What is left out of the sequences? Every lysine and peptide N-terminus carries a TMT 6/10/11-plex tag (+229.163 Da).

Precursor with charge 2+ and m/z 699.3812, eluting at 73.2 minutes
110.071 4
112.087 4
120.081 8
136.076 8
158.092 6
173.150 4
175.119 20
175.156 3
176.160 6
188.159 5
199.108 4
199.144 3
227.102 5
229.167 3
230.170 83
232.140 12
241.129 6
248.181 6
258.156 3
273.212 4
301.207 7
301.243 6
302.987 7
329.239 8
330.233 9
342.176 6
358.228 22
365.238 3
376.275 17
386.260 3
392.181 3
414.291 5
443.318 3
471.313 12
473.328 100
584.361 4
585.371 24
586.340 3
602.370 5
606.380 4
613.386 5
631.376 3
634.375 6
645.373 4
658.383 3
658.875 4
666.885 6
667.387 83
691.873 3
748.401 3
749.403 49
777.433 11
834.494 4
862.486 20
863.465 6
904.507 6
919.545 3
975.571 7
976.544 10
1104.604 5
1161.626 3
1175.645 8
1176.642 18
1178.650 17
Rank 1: QLYDIITM[+15.9949]R (99%)
PTMs: oxidation on M8
Elemental formula: C59[13C]4H105N14[15N]O18S
Calculated monoisotopic mass: 1396.7587 Da
Intensity explained: 53%
Bond coverage: 7 of 8
Protein: Calpain-3 (CAPN3, A0A5F5Q268)
Residues: 761-769
Measured neutral mass: 1396.748 Da
Annotated peaks: 175.119: y1, 358.228: b1, 471.313: b2, 634.375: b3, 749.403: b4, 862.486: b5, 975.571: b6, 158.092: y1-NH3, 258.156: y2-CH4SO, 585.371: y5-CH4SO, 863.465: y7-CH4SO, 976.544: y8-CH4SO, 330.233: a1, 443.318: a2, 606.380: a3, 834.494: a5, 667.387: precursor-CH4SO++, 392.181: internal LYD, 112.087: imm. R-NH3, 136.076: imm. Y, 230.170: intact tag

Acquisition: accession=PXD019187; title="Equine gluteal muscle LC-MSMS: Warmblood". Species sampled: Equus caballus. Sample details: strain: Warmblood; material: gluteus medius muscle; mixed groups: myofibrillar myopathy and control horses in one TMT10 set; extract: RIPA buffer protein extract, tryptic peptides. The digest was prepared with trypsin. Measured on Q Exactive HF.